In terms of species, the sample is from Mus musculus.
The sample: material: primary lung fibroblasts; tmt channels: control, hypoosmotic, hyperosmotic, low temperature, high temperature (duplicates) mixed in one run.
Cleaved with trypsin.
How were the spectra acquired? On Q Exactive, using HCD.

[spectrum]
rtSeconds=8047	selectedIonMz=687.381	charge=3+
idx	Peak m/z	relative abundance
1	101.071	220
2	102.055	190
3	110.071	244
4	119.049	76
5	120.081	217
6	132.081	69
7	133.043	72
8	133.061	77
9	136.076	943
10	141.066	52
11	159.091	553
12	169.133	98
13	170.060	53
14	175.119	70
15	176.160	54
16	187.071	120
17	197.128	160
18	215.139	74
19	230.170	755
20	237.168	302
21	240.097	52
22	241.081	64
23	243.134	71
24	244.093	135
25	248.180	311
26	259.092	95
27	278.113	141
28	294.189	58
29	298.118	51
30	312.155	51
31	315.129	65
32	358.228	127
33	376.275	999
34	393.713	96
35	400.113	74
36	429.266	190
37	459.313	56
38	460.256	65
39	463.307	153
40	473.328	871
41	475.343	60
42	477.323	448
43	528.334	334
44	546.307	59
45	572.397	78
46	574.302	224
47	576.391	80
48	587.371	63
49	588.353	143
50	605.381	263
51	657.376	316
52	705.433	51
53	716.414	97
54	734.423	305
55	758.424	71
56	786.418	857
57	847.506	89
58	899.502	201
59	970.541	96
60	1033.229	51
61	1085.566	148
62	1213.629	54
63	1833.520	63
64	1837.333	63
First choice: (tmt)-QAVEELADQLEQTK(tmt) 0.99
Calculated mass: 2059.1203 Da | Share of listed intensity explained: 50% | Protein's organism: Mus musculus | Neutral mass: 2059.121 Da | Cleavage: one end was not made by the enzyme | Residues whose order the peaks leave open: none
Identified fragments:
101.071  immonium Q
102.055  immonium E
230.170  intact tag
294.189  y3-H2O++
315.129  internal-ADQ
358.228  b1+
376.275  y1+
429.266  b2+
459.313  y2-H2O+
477.323  y2+
528.334  b3+
587.371  y3-H2O+
588.353  y3-NH3+
605.381  y3+
657.376  b4+
716.414  y4-H2O+
734.423  y4+
758.424  a5+
786.418  b5+
847.506  y5+
899.502  b6+
970.541  b7+
1085.566  b8+
1213.629  b9+